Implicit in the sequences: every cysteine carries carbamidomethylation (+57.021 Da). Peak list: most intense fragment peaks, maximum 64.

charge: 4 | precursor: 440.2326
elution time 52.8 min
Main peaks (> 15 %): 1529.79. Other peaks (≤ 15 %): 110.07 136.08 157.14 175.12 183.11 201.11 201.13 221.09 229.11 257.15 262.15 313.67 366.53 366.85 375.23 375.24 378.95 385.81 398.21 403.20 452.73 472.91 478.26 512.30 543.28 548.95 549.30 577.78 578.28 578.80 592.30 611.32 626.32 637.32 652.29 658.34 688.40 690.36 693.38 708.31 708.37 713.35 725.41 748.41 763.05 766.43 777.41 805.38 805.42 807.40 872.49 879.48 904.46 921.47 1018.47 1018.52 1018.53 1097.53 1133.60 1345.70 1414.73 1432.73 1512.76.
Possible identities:
1) LDPSGRPYFVNHISR | 99%
Modifications: none | Error: +0.2 ppm | Bonds covered: 11 of 14 | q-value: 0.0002 | Protein's organism: Fasciola hepatica | Measured neutral mass: 1756.901 Da
Ions assigned:
1529.79,y(13)
1432.73,y(12)
229.11,b(2)
626.32,b(6)
512.30,y(4)
548.95,y(14)+++
201.13,a(2)
1414.73,y(12)-H2O
1512.76,y(13)-NH3
1018.52,y(8)-NH3
262.15,y(2)
658.34,int. PSGRPY
375.24,y(3)
478.26,y(12)+++
725.41,y(6)
313.67,b(6)++
708.37,y(6)-NH3
110.07,Imm-H
1345.70,y(11)
175.12,y(1)
872.49,y(7)

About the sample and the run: The sample material stems from Fasciola hepatica. The sample: material: extracellular vesicles from excretory-secretory products; time: adult stage, 5 h culture; extract: gravity flow dialysis isolation. Cleavage enzyme: trypsin.